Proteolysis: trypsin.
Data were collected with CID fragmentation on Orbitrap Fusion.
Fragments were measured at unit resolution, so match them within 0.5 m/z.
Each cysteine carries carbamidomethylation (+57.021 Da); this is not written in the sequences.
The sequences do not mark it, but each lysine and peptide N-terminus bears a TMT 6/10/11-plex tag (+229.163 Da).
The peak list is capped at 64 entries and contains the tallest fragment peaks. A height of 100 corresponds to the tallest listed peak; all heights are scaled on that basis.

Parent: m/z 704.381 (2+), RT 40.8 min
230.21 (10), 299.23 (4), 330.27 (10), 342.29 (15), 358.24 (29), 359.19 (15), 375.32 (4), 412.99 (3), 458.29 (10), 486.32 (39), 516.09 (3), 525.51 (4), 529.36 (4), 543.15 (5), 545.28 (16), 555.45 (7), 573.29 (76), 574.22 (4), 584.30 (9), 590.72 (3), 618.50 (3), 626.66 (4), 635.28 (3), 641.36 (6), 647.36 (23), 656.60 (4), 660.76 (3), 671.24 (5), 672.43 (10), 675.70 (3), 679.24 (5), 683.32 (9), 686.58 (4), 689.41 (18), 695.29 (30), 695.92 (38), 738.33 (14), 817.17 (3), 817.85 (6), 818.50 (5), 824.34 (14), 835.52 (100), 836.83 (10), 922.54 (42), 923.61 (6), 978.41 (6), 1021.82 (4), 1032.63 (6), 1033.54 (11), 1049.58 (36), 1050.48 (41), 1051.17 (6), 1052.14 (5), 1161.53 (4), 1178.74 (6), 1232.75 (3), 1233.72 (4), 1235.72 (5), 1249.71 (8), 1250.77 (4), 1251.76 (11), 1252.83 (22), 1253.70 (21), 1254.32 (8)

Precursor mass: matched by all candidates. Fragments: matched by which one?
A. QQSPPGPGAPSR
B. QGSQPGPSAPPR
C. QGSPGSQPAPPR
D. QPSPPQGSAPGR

A: QQSPPGPGAPSR. Number of matched b and y ions: 15 for A, 4 for B, 5 for C and 5 for D.

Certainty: confident
Explained peaks:
mz,ion
835.52,y9
573.29,b3
922.54,y10
1050.48,y11
486.32,b2
1049.58,b9
695.29,prec-H2O 2+
358.24,b1
545.28,a3
359.19,y3
738.33,y8
824.34,b6
1033.54,y11-NH3
458.29,a2
330.27,a1
584.30,y6
555.45,b3-H2O
923.61,y10 iso1
641.36,y7
978.41,b8
818.50,y9-NH3
574.22,b3 iso1
1233.72,b11